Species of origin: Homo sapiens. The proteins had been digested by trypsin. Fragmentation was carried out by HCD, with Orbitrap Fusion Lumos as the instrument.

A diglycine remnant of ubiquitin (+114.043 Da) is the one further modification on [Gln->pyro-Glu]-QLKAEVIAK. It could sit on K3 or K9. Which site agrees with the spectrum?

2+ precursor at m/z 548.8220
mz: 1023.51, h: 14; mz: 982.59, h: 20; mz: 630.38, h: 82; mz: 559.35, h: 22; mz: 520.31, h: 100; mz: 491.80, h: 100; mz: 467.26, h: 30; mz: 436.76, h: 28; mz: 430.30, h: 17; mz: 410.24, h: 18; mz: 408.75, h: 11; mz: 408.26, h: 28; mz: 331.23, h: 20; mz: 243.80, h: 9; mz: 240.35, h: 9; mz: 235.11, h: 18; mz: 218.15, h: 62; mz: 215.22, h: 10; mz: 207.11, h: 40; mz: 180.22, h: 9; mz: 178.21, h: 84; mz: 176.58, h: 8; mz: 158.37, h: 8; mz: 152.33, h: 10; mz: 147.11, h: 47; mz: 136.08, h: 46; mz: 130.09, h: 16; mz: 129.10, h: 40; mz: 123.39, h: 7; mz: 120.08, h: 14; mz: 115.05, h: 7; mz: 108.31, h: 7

Judged by y1 at 147.11, y2 at 218.15 and y6 at 630.38, the fit is to K3 and not to K9. The peptide is [Gln->pyro-Glu]-QLK[GG]AEVIAK; the site is K3.

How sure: firm, 99%
Assigned peaks: y1-H2O = 129.10 | y1-NH3 = 130.09 | y1 = 147.11 | b2-H2O = 207.11 | y2 = 218.15 | y3 = 331.23 | y4 = 430.30 | y7++ = 436.76 | b3 = 467.26 | y5 = 559.35 | y6 = 630.38